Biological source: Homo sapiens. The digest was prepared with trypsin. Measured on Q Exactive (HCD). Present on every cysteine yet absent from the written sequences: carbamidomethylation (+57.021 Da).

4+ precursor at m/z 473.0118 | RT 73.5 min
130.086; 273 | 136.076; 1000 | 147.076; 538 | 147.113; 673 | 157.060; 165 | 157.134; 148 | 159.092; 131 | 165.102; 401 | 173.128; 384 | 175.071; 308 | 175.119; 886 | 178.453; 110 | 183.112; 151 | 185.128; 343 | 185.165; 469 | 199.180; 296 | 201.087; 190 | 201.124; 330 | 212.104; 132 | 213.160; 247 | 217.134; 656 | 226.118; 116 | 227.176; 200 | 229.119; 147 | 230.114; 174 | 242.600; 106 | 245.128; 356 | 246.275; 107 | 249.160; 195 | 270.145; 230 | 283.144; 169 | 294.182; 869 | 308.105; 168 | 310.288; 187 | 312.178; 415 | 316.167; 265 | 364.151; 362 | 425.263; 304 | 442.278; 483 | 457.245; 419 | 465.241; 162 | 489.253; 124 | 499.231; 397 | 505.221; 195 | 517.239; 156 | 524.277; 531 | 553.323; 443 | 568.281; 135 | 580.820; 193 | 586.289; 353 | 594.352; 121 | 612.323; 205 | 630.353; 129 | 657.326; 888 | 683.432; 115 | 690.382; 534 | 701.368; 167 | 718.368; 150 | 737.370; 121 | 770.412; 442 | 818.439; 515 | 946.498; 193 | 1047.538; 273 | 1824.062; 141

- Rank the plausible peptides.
  GGSPFAIVITQQHQIHR
ID confidence: confident
Competing matches: nothing close

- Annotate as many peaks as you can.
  {"y1": 175.12, "y2": 312.18, "y3": 425.26, "y4": 553.32, "y5": 690.38, "y6": 818.44, "y7": 946.50, "y7^3": 316.17, "y8": 1047.54, "y8^2": 524.28, "y9^2": 580.82, "y10^2": 630.35, "b6": 517.24, "y7-NH3^2": 465.24, "b6-H2O": 499.23}

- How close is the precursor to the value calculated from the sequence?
  With a calculated m/z of 473.0090, the error comes to +6.0 ppm.